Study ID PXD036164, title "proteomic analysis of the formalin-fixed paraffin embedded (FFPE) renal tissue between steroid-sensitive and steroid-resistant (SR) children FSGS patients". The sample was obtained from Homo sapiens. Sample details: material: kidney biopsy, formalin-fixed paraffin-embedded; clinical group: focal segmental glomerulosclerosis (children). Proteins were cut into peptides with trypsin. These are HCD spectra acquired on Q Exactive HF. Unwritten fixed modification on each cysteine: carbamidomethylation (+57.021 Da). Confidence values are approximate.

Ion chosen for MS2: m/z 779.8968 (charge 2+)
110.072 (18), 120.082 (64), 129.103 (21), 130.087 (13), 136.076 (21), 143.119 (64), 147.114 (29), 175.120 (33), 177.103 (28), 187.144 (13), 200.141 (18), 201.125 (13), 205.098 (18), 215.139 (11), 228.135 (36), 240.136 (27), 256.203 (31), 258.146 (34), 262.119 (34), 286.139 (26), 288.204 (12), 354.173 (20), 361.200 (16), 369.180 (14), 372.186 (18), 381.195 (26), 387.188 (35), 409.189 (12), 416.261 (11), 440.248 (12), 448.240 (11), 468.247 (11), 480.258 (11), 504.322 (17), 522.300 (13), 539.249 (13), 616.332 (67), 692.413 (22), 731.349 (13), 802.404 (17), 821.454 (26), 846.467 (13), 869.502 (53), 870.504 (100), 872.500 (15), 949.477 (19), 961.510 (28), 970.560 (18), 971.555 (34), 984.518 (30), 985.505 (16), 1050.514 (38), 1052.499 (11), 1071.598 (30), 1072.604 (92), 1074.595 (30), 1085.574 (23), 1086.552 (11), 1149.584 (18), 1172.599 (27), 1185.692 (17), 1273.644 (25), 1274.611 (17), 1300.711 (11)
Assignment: [+27.9949]-SGITSTYEYLQLR, moderate
Explained peaks: b4 387.188 | a3 258.146 | y1 175.120 | y7 984.518 | y9 1172.599 | b3 286.139 | y6 821.454 | y10 1273.644 | y8 1085.574 | y5 692.413 | imm. Y 136.076 | b4-H2O 369.180 | y2 288.204 | y3 416.261